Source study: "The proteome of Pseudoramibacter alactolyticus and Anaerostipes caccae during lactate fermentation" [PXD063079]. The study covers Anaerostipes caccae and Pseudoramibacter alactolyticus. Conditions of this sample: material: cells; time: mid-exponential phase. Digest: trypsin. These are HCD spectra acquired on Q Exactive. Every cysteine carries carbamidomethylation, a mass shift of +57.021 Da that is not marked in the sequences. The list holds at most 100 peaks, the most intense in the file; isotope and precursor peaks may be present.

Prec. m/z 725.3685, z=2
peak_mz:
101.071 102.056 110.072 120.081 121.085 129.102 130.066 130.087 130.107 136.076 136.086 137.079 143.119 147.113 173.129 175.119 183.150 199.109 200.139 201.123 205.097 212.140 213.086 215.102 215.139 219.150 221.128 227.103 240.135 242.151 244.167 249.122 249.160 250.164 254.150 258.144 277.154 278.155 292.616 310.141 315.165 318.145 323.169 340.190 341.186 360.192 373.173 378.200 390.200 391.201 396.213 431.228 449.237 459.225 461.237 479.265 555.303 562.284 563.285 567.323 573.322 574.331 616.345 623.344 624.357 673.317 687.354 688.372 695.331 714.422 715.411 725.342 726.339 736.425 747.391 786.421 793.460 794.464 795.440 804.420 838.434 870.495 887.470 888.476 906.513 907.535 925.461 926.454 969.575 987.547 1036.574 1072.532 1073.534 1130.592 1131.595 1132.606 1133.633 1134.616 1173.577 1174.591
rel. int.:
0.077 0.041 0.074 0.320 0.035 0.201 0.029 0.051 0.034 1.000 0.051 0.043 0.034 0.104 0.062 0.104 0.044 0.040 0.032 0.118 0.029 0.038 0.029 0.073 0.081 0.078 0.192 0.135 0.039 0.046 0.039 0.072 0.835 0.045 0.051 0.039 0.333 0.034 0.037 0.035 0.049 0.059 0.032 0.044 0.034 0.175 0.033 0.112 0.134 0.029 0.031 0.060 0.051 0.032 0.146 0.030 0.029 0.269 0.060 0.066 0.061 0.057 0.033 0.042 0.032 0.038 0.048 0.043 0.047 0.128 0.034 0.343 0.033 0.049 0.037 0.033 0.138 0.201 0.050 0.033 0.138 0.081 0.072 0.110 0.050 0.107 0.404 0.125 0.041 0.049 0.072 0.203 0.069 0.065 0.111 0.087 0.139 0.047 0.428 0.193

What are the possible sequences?
YLTFSLYTANEK
P(correct): 0.99

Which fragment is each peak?
147.113 is y1; 390.200 is y3; 461.237 is y4; 562.284 is y5; 838.434 is y7; 925.461 is y8; 1072.532 is y9; 1173.577 is y10; 277.154 is b2; 378.200 is b3; 129.102 is y1-H2O; 130.087 is y1-NH3; 258.144 is y2-H2O; 373.173 is y3-NH3; 360.192 is b3-H2O; 249.160 is a2; 173.129 is internal-SL-CO; 201.123 is internal-SL; 215.139 is internal-LT; 221.128 is internal-TF-CO; 249.122 is internal-TF; 449.237 is internal-LTFS; 102.056 is immonium E; 120.081 is immonium F; 136.076 is immonium Y; 121.085 is immonium F isotope; 130.107 is y1-H2O isotope; 137.079 is immonium Y isotope; 250.164 is a2 isotope; 278.155 is b2 isotope; 391.201 is y3 isotope; 563.285 is y5 isotope; 1073.534 is y9 isotope; 1174.591 is y10 isotope

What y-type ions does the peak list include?
y1, y3, y4, y5, y7, y8, y9 and y10.

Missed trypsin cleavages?
Zero missed sites.

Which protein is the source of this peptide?
S-ribosylhomocysteine lyase (luxS, B0MJ67, Anaerostipes caccae), residues 147 to 158.